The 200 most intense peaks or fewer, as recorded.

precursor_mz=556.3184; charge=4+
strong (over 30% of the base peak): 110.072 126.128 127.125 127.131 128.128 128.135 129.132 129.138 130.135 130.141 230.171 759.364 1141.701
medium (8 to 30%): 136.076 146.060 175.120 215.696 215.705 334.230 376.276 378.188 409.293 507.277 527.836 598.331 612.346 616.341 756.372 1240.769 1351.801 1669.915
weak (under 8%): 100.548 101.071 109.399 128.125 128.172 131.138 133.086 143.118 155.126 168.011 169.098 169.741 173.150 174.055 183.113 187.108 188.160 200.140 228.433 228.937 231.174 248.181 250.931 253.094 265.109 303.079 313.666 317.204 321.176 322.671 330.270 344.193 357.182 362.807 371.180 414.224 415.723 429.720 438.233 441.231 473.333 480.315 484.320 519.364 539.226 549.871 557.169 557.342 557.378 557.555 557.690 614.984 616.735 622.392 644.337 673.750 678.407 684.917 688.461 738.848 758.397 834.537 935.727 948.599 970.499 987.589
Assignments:
376.276  y1
484.320  y4²⁺
527.836  y5²⁺
1141.701  y6
1240.769  y7
684.917  y8²⁺
317.204  b1
378.188  b4²⁺
1351.801  y8-NH3
612.346  a3
101.071  Imm-Q
110.072  Imm-H
136.076  Imm-Y
230.171  tag ion
126.128  reporter
127.125  reporter
127.131  reporter
128.125  reporter
128.128  reporter
128.135  reporter
129.132  reporter
129.138  reporter
130.135  reporter
130.141  reporter
131.138  reporter
231.174  tag ion+i
Interpretation: (+229.16)-SWHDVQVSSAYK(+229.16)K(+229.16) [high]
Modifications: a TMT 6/10/11-plex tag on the N-terminus, a TMT 6/10/11-plex tag on K12 and a TMT 6/10/11-plex tag on K13 | Elemental formula: C93[13C]12H163N22[15N]3O27 | Calculated monoisotopic mass: 2221.2464 Da | Error: -0.9 ppm | Share of listed intensity explained: 63% | Cleavages seen: 8 of 12

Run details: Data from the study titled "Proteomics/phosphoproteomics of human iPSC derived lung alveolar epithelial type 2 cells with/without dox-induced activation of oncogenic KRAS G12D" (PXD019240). Organism: Homo sapiens. Proteins were subjected to digestion with trypsin. Instrument = Q Exactive HF-X. These are deconvoluted peaks, so an ion of higher charge, the precursor included, can appear at its 1+ m/z.